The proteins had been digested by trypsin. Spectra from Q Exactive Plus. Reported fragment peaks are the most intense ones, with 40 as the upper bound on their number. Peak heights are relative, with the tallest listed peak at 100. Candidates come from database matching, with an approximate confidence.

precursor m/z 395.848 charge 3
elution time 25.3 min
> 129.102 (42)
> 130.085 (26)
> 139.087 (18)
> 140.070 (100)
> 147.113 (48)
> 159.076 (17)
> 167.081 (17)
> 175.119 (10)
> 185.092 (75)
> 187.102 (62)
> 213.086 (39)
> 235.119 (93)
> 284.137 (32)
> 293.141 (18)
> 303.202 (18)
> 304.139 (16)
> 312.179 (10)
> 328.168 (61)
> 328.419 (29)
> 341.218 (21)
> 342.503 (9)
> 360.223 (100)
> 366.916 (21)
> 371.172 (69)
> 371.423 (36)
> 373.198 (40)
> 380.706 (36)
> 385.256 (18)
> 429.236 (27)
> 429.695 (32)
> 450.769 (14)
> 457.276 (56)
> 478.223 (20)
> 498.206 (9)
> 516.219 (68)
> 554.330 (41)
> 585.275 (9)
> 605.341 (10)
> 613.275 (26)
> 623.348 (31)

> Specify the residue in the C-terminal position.
Residue: lysine (K).

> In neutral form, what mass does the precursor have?
Taking the proton mass 1.00728 off the m/z and then multiplying by 3 gives 1184.522 Da.

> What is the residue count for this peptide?
Residue count: 11.

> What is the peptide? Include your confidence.
#1 ETPHS(ph)PPGGVK (0.99)

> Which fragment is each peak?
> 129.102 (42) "y1-H2O"
> 130.085 (26) "y1-NH3"
> 139.087 (18) "n/a"
> 140.070 (100) "n/a"
> 147.113 (48) "y1"
> 159.076 (17) "n/a"
> 167.081 (17) "n/a"
> 175.119 (10) "n/a"
> 185.092 (75) "n/a"
> 187.102 (62) "n/a"
> 213.086 (39) "b2-H2O"
> 235.119 (93) "n/a"
> 284.137 (32) "n/a"
> 293.141 (18) "n/a"
> 303.202 (18) "y3"
> 304.139 (16) "n/a"
> 312.179 (10) "y7-H3PO4++"
> 328.168 (61) "n/a"
> 328.419 (29) "n/a"
> 341.218 (21) "n/a"
> 342.503 (9) "n/a"
> 360.223 (100) "y4"
> 366.916 (21) "n/a"
> 371.172 (69) "n/a"
> 371.423 (36) "n/a"
> 373.198 (40) "n/a"
> 380.706 (36) "y8-H3PO4++"
> 385.256 (18) "n/a"
> 429.236 (27) "y9-H3PO4++"
> 429.695 (32) "y8++"
> 450.769 (14) "n/a"
> 457.276 (56) "y5"
> 478.223 (20) "y9++"
> 498.206 (9) "n/a"
> 516.219 (68) "n/a"
> 554.330 (41) "y6"
> 585.275 (9) "n/a"
> 605.341 (10) "n/a"
> 613.275 (26) "n/a"
> 623.348 (31) "y7-H3PO4"

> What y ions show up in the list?
y1, y3, y4, y5, y6, y8 and y9.

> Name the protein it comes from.
CapZ-interacting protein (RCSD1, Q6JBY9), residues 347 to 357.